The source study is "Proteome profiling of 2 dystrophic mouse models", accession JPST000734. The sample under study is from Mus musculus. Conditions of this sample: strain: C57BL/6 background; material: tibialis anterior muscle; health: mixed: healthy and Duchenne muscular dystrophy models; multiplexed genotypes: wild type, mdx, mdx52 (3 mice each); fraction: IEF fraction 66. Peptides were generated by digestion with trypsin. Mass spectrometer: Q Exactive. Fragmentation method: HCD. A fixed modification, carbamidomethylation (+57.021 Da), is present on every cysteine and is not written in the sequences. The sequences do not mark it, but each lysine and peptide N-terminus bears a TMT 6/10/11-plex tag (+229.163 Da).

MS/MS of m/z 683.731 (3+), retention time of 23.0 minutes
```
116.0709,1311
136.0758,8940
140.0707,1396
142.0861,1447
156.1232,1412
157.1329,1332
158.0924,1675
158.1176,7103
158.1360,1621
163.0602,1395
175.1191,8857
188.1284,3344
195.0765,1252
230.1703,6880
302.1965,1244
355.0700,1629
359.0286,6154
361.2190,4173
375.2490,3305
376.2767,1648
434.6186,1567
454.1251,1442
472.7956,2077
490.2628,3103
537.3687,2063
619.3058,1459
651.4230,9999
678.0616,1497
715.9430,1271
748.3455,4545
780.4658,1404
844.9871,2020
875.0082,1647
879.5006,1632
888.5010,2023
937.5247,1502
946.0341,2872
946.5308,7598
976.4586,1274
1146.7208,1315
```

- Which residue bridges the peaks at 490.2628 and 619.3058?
  Gap 129.0430: glutamate (E), residue mass 129.0426.

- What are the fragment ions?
  175.1191 -> y1 +R, 361.2190 -> y3 +SV, 490.2628 -> y4 +E, 619.3058 -> y5 +E, 748.3455 -> y6 +E, 976.4586 -> y8 +LD, 537.3687 -> b3++ +KKE, 651.4230 -> b5++ +LD, 715.9430 -> b6++ +E, 780.4658 -> b7++ +E, 844.9871 -> b8++ +E, 888.5010 -> b9++ +S, 158.0924 -> y1-NH3, 879.5006 -> b9-H2O++, 678.0616 -> prec-NH3+++, 230.1703 -> cleaved tag

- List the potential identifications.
  KKELDEEESVR
Estimated confidence: high
Next best: none

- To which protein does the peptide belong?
  KIF-binding protein (Kifbp, Q6ZPU9), residues 345 to 355.

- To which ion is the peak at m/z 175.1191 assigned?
  m/z 175.1191 is labelled y1, which refers to the last residue (R), charge 1+.